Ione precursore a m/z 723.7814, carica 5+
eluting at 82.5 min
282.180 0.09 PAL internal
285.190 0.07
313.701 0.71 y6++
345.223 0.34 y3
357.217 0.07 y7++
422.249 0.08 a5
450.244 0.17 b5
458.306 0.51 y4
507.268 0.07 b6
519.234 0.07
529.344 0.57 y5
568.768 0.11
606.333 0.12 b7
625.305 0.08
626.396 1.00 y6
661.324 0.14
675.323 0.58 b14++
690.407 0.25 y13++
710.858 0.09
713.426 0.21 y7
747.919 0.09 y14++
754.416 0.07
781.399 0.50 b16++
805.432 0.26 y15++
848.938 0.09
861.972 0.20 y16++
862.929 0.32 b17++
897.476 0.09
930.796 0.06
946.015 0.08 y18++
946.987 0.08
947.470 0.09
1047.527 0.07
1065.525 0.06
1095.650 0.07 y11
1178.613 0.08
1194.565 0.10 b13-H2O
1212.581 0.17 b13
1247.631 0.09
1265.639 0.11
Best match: AAAVHGVATMMTAHVLYPALDDQRPATLSPAIIGR
Chance of being right: 99%
Lower-ranked matches: none found
Formula: C159H260N46O46S2 | Theoretical neutral mass: 3613.8861 Da | Mass error: -4.3 ppm | Bond coverage: 17 of 34 | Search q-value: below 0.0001 | Source protein: Beta-N-acetylglucosaminidase (nagZ, A0A0K2G6R4) | Neutral mass: 3613.871 Da | Order not fixed by the main ion series: A1-H5, A8-A13, V15-L16, P18-A19, Q23-R24, P25-L28, I33-R35

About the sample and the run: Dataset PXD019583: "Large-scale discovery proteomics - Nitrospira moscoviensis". Organism(s): Nitrospira moscoviensis. Recorded for this sample: run type: fraction series; strain: M-1; genome: NZ_CP011801.1; material: cells; medium: NOB mineral salts medium with nitrite; setting: membrane bioreactor, steady state; extract: soluble protein fraction, high pH reversed-phase fractionated; fraction: high pH fraction 8. Cleavage enzyme: trypsin. Recorded on Q Exactive.